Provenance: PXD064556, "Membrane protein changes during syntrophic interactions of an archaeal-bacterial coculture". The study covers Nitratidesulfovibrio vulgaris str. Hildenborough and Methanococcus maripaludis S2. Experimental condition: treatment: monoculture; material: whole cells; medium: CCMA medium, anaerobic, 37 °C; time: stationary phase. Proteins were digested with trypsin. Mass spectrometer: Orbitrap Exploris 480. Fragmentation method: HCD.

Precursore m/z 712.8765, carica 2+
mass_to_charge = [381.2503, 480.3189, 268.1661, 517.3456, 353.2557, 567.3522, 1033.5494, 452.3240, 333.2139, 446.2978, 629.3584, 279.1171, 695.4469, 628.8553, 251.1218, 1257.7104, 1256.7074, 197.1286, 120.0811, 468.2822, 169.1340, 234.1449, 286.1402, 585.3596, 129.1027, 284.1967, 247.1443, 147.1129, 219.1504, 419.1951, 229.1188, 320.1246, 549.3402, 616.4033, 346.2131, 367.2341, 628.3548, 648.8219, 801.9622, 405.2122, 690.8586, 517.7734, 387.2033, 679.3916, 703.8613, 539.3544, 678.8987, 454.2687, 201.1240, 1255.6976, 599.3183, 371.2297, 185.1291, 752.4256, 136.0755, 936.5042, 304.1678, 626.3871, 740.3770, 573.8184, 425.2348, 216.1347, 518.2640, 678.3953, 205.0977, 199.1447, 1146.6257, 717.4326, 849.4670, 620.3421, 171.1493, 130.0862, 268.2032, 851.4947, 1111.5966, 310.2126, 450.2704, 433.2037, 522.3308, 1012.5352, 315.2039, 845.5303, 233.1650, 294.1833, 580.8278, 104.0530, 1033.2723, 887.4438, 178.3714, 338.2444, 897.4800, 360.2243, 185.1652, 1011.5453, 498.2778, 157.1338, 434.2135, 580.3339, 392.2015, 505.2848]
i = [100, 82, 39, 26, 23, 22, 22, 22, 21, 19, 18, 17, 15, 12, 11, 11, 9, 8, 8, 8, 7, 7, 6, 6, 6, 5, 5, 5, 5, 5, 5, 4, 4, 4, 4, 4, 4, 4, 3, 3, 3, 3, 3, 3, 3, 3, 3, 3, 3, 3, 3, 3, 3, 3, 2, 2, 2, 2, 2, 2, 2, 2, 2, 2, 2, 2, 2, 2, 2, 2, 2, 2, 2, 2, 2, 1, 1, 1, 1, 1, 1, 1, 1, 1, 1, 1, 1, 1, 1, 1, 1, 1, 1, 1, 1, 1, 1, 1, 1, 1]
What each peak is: 104.0530 = immonium M | 120.0811 = immonium F | 129.1027 = y(1)-H2O | 130.0862 = y(1)-NH3 | 147.1129 = y(1) | 251.1218 = a(2) | 279.1171 = b(2) | 294.1833 = y(2) | 392.2015 = b(3) | 425.2348 = y(7)²⁺ | 498.2778 = y(4) | 573.8184 = y(10)²⁺ | 599.3183 = y(5) | 703.8613 = parent-H2O²⁺ | 849.4670 = y(7) | 936.5042 = y(8) | 1033.5494 = y(9) | 1146.6257 = y(10)
Ranking:
1. MFIPSHITGFFK (90%)
Modified residues: none; Calculated mass: 1423.7322 Da; Mass error: +4.4 ppm; Bonds covered: 8 of 11; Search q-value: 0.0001